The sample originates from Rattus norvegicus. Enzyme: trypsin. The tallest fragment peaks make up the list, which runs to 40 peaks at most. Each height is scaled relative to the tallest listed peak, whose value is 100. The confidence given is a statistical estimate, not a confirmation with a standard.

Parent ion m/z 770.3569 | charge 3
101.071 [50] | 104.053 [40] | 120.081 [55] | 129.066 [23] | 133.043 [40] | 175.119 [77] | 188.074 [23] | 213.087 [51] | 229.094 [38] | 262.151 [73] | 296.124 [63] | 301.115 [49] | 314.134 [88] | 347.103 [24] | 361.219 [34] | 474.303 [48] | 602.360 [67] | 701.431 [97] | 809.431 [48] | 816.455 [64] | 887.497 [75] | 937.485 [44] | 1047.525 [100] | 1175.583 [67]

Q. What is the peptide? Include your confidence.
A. MENGEFPDTIQC(+57.02)ADVQLVSR
How sure: very high

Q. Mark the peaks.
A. y9+ 1047.525, y6+ 701.431, int PDT 314.134, y1+ 175.119, y8+ 887.497, y2+ 262.151, y10+ 1175.583, y5+ 602.360, y7+ 816.455, int PDT-H2O 296.124, Imm-F 120.081, int PD 213.087, Imm-Q 101.071, int ENG 301.115, y4+ 474.303, Imm-C(cam) 133.043, Imm-M 104.053, y3+ 361.219, int C(+57.02)AD 347.103